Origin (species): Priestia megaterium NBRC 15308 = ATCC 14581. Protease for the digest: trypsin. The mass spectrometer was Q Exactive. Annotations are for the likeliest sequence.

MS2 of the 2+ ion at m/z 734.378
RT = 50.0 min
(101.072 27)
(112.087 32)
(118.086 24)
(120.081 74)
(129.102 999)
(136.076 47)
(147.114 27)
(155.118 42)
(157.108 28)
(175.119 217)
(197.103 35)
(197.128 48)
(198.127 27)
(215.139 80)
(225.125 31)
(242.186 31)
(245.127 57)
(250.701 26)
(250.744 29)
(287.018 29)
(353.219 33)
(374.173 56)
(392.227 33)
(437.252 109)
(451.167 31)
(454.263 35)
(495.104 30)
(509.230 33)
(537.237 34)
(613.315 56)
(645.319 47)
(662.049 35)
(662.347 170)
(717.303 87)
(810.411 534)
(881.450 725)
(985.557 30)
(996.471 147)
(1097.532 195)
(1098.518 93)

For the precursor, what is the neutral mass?
Neutral mass = 2 × (m/z − 1.00728) = 1466.741 Da.

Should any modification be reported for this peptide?
No, nothing to report.

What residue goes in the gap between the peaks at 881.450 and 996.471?
For a gap of 115.021, the match is aspartate (D), with residue mass 115.027.

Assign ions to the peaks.
| m/z | ion |
|---|---|
| 175.119 | y1 +R |
| 437.252 | y3 +YV |
| 810.411 | y6 +PFE |
| 881.450 | y7 +A |
| 996.471 | y8 +D |
| 1097.532 | y9 +T |
| 613.315 | y10^2 +K |
| 157.108 | y1-18 |
| 225.125 | b2-18 |
| 353.219 | b3-18 |
| 454.263 | b4-18 |
| 215.139 | a2 |
| 242.186 | int(LK) |
| 245.127 | int(PF) |
| 374.173 | int(PFE) |
| 537.237 | int(PFEY) |
| 112.087 | R-17 immonium |
| 120.081 | F immonium |
| 136.076 | Y immonium |

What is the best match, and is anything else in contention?
ELKTDAPFEYVR [99%]

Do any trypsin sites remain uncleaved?
missed=1; after K3.

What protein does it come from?
UDP-N-acetylglucosamine 1-carboxyvinyltransferase (murA, A0A0B6AJU0), residues 79 to 90.